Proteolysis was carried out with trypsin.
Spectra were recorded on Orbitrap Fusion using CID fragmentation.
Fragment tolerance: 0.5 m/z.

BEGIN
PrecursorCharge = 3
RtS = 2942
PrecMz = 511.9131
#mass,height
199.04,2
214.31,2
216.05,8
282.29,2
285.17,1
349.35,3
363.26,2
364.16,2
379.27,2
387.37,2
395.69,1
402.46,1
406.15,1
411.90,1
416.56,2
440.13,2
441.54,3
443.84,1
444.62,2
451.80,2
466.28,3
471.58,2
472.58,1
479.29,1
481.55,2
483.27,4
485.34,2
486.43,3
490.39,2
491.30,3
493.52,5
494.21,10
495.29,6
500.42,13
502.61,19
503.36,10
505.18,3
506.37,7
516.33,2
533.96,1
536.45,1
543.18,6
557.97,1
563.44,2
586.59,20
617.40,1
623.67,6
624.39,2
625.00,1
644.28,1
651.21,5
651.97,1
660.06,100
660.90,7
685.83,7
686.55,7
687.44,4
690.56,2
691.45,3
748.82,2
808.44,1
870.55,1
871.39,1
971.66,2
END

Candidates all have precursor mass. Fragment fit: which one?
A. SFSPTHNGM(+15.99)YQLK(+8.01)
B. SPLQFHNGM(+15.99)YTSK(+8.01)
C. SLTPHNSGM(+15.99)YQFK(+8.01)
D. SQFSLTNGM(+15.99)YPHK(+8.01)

Answer D: SQFSLTNGM(+15.99)YPHK(+8.01). Matched b and y ions stand at 3 for A, 4 for B, 4 for C and 10 for D.

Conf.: 98%
Annotation:
660.06 y11 2+
586.59 y10 2+
216.05 b2
486.43 y8 2+
199.04 b2-NH3